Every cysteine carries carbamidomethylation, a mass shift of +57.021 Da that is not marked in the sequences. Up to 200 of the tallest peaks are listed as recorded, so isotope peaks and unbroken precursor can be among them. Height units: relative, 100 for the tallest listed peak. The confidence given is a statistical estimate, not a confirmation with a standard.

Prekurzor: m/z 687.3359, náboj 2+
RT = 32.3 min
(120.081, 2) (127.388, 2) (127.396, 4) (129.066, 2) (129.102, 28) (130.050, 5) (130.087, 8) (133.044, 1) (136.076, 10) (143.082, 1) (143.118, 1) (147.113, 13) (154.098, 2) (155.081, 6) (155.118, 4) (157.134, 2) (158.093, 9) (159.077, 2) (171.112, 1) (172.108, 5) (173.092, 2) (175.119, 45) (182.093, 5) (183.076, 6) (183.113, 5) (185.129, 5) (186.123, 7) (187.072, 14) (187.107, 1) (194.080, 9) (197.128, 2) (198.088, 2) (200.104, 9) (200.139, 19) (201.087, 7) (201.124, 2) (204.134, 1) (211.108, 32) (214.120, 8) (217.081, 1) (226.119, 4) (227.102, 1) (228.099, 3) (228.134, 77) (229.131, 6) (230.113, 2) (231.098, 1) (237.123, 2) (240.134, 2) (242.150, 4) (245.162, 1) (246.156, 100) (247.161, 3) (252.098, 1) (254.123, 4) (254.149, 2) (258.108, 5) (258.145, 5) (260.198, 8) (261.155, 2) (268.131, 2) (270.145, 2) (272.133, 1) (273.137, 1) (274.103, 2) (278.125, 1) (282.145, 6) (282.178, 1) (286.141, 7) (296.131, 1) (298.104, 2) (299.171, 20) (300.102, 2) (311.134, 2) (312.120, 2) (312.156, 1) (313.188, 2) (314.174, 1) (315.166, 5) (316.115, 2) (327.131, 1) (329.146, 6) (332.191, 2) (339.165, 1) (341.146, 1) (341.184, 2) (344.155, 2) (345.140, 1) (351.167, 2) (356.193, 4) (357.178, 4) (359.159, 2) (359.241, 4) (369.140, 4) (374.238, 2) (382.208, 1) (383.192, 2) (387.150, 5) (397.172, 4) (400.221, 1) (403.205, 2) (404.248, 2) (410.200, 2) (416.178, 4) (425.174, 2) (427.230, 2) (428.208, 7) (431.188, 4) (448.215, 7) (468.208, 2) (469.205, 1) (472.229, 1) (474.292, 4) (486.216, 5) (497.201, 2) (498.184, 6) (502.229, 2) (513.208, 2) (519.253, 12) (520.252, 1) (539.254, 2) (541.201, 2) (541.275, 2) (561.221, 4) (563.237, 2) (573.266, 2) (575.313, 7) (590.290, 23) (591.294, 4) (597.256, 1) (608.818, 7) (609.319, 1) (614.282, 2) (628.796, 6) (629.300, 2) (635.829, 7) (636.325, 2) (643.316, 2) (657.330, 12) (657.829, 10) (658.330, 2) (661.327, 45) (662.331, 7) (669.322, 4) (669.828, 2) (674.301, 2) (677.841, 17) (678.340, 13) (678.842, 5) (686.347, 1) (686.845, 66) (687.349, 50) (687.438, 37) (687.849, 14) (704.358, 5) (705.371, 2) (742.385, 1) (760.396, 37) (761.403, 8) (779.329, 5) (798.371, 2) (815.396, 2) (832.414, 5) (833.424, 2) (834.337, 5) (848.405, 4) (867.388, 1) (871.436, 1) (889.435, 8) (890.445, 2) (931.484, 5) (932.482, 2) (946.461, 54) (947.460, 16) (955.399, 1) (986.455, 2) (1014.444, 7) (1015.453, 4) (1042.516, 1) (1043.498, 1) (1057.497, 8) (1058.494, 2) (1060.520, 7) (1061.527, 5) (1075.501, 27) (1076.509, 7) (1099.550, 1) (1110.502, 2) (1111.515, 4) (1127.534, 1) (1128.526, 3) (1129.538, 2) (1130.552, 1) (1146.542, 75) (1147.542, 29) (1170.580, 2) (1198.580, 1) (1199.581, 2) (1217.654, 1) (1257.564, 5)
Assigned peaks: 175.119 y_1+, 246.156 y_2+, 448.215 y_4+, 519.253 y_5+, 590.290 y_6+, 661.327 y_7+, 760.396 y_8+, 889.435 y_9+, 946.461 y_10+, 1075.501 y_11+, 1146.542 y_12+, 228.134 b_2+, 299.171 b_3+, 614.282 b_6+, 1128.526 b_12+, 158.093 y_1-NH3+, 229.131 y_2-NH3+, 344.155 y_3-NH3+, 431.188 y_4-NH3+, 502.229 y_5-NH3+, 573.266 y_6-NH3+, 643.316 y_7-H2O+, 742.385 y_8-H2O+, 871.436 y_9-H2O+, 1057.497 y_11-H2O+, 1257.564 y_13-NH3+, 628.796 y_13-H2O++, 211.108 b_2-NH3+, 282.145 b_3-NH3+, 410.200 b_4-H2O+, 468.208 b_5-NH3+, 597.256 b_6-NH3+, 1110.502 b_12-H2O+, 200.139 a_2+, 143.082 int(AA), 143.118 int(VA-CO), 159.077 int(AS), 171.112 int(VA), 172.108 int(QA-CO), 173.092 int(AE-CO), 183.076 int(AE-H2O), 187.072 int(EG), 200.104 int(QA), 201.087 int(AE), 214.120 int(AAA), 230.113 int(AAS), 242.150 int(VAA), 258.108 int(AEG), 268.131 int(GEV-H2O), 274.103 int(ASD), 286.141 int(GEV), 298.104 int(EGE-H2O), 311.134 int(QAE-H2O), 313.188 int(VAAA), 316.115 int(EGE), 329.146 int(QAE), 345.140 int(AASD), 357.178 int(GEVA), 387.150 int(AEGE), 247.161 y_2+ isotope, 520.252 y_5+ isotope, 591.294 y_6+ isotope, 629.300 y_13-H2O++ isotope, 662.331 y_7+ isotope, 761.403 y_8+ isotope, 890.445 y_9+ isotope, 947.460 y_10+ isotope, 1058.494 y_11-H2O+ isotope, 1076.509 y_11+ isotope, 1129.538 b_12+ isotope, 1147.542 y_12+ isotope
First choice: VQAEGEVAAASDAR
Assignment confidence: almost certain
Modifications: none
Chemical formula: C55H92N18O23
Calculated mass: 1372.6583 Da
Mass error: -0.7 ppm
Protein match: UPF0597 protein TDE_2144 (TDE_2144, Q73KS3)
Position in protein: 243-256

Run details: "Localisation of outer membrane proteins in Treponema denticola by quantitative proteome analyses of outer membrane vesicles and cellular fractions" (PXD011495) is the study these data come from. Organism(s): Treponema denticola ATCC 35405. Conditions of this sample: strain: ATCC 35405. Digestion was done with trypsin. Mass spectrometer Q Exactive, fragmentation HCD.